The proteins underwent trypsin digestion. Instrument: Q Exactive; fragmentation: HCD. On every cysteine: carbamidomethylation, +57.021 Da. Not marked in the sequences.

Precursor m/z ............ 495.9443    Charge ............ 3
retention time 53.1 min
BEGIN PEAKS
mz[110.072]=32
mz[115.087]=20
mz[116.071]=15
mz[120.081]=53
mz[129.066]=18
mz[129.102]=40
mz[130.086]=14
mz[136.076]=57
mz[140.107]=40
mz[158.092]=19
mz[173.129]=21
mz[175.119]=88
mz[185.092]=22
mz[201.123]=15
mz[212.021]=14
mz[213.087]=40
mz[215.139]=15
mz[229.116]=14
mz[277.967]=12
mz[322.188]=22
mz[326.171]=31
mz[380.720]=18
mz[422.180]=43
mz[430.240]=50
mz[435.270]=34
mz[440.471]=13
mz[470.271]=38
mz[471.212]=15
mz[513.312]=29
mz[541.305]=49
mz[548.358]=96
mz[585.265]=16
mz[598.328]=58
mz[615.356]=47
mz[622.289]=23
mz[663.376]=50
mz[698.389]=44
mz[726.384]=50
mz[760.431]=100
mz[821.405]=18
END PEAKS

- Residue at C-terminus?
  R (arginine).

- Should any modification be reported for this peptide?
  Modifications to report: none.

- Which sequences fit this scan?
  ARELAGQPDLLFR (prob. 0.99)

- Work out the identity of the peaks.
    175.12 y1
  322.19 y2
  435.27 y3
  548.36 y4
  663.38 y5
  760.43 y6
  380.72 y6++
  470.27 b4
  541.31 b5
  598.33 b6
  726.38 b7
  158.09 y1-NH3
  513.31 a5
  698.39 a7
  129.07 int(AG)
  185.09 int(PD-CO)
  201.12 int(DL-CO)
  213.09 int(PD)
  229.12 int(DL)
  326.17 int(PDL)
  120.08 imm. F

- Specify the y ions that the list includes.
  y1, y2, y3, y4, y5 and y6.

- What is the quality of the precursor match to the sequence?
  Against the calculated m/z of 495.9439, the error is +0.7 ppm.